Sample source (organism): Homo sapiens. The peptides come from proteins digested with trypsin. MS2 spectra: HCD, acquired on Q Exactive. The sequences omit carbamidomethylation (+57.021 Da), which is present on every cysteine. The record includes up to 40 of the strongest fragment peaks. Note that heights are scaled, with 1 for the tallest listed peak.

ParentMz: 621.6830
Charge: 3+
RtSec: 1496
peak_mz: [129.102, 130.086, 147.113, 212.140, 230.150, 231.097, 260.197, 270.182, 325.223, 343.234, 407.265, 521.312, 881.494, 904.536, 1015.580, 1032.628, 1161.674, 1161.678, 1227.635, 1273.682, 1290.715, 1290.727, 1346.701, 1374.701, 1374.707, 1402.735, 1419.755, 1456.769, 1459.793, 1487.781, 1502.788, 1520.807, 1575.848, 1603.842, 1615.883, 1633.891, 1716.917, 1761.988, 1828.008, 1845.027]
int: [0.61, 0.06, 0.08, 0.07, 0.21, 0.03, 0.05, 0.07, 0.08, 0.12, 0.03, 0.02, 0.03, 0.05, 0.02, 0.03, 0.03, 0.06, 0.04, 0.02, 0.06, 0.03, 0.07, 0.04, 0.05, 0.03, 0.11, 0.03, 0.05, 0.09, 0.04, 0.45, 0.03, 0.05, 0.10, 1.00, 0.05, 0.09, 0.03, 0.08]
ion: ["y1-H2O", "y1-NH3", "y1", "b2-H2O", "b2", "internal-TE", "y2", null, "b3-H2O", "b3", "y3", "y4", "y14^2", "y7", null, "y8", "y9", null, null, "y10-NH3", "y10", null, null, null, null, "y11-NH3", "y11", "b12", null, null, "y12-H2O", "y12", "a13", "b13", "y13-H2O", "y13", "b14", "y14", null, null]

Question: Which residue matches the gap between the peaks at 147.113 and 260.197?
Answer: The two peaks differ by 113.084; this matches leucine or isoleucine (L/I), residue mass 113.084.

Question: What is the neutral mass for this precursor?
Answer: 1862.027 Da; that is (m/z − 1.00728) times 3.

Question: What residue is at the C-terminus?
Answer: Lysine, written K.

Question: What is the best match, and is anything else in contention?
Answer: TKLTEEEKNRLNFLK
ID confidence: very strong

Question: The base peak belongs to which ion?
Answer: Identity of m/z 1633.891: y13 - the last 13 residues (LTEEEKNRLNFLK), charge 1+.

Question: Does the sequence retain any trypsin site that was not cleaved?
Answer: 3, located after K2, K8 and R10.

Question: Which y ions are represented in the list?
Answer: y1, y2, y3, y4, y7, y8, y9, y10, y11, y12, y13 and y14.

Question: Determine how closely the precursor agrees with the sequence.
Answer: The deviation from the calculated m/z of 621.6827 is +0.5 ppm.